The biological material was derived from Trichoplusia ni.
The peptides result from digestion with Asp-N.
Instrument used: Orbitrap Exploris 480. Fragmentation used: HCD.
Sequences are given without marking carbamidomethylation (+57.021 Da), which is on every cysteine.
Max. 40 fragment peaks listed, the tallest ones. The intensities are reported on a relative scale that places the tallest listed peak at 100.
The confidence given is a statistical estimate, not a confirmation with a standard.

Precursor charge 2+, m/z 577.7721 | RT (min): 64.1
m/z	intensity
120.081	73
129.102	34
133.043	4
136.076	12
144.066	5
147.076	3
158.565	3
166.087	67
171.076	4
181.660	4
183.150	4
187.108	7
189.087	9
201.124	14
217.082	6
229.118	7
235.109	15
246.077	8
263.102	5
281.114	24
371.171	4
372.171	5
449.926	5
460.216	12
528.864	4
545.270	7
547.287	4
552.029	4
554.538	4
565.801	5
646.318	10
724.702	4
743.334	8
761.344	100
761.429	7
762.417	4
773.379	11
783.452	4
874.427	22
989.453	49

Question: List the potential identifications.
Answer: DTSRVSDIDF
Reliability: very strong, 99%

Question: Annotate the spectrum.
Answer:
761.344 b7
120.081 imm. F
166.087 y1
989.453 b9
281.114 y2
874.427 b8
201.124 internal-DI-CO
460.216 b4
646.318 b6
189.087 a2
743.334 b7-H2O
187.108 internal-VS
229.118 internal-DI
217.082 b2
372.171 b7-H2O++
263.102 y2-H2O

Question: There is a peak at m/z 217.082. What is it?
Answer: Identity of m/z 217.082: b2 - the first 2 residues (DT), charge 1+.

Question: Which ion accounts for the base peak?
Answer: m/z 761.344, ion b7, the first 7 residues (DTSRVSD), charge 1+.

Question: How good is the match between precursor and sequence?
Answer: The calculated m/z comes out at 577.7698, for an error of +3.9 ppm.